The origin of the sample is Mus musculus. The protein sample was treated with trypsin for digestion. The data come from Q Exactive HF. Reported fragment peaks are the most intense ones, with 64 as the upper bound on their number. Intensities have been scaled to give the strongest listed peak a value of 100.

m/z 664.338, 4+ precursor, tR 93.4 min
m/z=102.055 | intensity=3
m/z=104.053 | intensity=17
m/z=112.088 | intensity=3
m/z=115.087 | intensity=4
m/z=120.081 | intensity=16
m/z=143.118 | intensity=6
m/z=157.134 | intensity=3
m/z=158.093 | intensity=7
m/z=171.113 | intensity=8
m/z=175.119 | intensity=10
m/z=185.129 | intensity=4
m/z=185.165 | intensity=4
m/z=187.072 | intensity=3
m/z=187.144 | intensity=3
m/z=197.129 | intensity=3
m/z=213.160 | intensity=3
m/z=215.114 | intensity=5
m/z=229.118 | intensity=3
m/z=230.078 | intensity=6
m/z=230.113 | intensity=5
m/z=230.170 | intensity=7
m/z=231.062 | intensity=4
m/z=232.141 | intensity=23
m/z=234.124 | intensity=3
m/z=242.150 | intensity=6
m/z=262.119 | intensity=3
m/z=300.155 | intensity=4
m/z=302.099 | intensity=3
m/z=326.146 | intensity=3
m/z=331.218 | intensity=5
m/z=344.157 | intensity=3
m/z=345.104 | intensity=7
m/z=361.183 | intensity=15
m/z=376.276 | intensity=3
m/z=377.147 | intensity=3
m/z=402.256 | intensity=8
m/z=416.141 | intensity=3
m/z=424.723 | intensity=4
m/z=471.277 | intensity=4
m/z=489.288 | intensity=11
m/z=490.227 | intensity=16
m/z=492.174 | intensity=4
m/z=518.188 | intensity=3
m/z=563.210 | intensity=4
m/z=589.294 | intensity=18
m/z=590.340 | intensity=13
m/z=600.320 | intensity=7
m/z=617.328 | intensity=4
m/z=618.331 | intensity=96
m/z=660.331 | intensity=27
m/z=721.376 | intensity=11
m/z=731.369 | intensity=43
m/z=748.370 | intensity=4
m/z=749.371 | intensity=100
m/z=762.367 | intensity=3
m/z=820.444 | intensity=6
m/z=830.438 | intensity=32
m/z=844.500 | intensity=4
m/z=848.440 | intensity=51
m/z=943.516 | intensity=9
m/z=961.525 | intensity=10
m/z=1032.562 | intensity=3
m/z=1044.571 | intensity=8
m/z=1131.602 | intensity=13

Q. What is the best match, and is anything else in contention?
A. [+229.1629]-TASEMVLADDNFSTIVAAVEEGR (prob. 99%)

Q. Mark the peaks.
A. {"102.055": "imm E", "104.053": "imm M", "112.088": "imm R-NH3", "120.081": "imm F", "143.118": "internal VA-CO", "157.134": "internal LA-CO", "158.093": "y1-NH3", "171.113": "internal VA", "175.119": "y1", "185.129": "internal LA", "185.165": "internal VL-CO", "187.072": "internal AD", "213.160": "internal VL", "215.114": "y2-NH3", "229.118": "internal VE", "230.078": "internal DN", "230.170": "whole tag", "231.062": "internal DD", "232.141": "y2", "234.124": "internal NF-CO", "242.150": "internal VAA", "262.119": "internal NF", "300.155": "internal LAD", "302.099": "internal ADD", "331.218": "b1", "344.157": "y3-NH3", "345.104": "internal DDN", "361.183": "y3", "377.147": "internal DNF", "402.256": "b2", "416.141": "internal ADDN", "471.277": "b3-H2O", "489.288": "b3", "490.227": "y4", "492.174": "internal DDNF", "589.294": "y5", "590.340": "a4", "600.320": "b4-H2O", "618.331": "b4", "660.331": "y6", "721.376": "a5", "731.369": "y7", "749.371": "b5", "820.444": "a6", "830.438": "y8", "848.440": "b6", "943.516": "y9", "961.525": "b7", "1032.562": "b8", "1044.571": "y10", "1131.602": "y11"}